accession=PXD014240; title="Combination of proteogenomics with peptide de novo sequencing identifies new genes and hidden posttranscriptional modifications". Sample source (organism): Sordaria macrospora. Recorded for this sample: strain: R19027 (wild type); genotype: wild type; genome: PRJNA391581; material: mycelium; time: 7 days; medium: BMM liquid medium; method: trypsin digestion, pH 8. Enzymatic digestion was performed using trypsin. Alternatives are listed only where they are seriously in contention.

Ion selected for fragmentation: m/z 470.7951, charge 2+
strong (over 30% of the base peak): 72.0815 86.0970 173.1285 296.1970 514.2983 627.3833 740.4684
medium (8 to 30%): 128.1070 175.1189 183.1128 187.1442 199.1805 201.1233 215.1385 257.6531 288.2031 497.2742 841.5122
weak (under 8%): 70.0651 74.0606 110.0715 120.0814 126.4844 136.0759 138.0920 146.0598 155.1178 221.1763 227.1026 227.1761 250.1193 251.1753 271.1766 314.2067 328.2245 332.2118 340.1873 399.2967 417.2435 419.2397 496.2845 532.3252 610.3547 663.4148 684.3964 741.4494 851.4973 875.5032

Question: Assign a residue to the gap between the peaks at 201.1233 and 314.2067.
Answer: The interval measures 113.0834 and matches leucine or isoleucine (L/I), residue mass 113.0841.

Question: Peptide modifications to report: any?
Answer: No reportable modification.

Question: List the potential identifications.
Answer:
* VTLLPELR (0.99)

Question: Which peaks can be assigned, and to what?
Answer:
175.1189 y1
288.2031 y2
417.2435 y3
514.2983 y4
257.6531 y4^2
627.3833 y5
740.4684 y6
841.5122 y7
201.1233 b2
314.2067 b3
271.1766 y2-NH3
496.2845 y4-H2O
497.2742 y4-NH3
610.3547 y5-NH3
183.1128 b2-H2O
296.1970 b3-H2O
173.1285 a2
187.1442 internal TL-CO
199.1805 internal LL-CO
215.1385 internal TL
227.1026 internal PE
227.1761 internal LL
328.2245 internal TLL
340.1873 internal LPE
70.0651 P immonium
72.0815 V immonium
74.0606 T immonium
86.0970 L/I immonium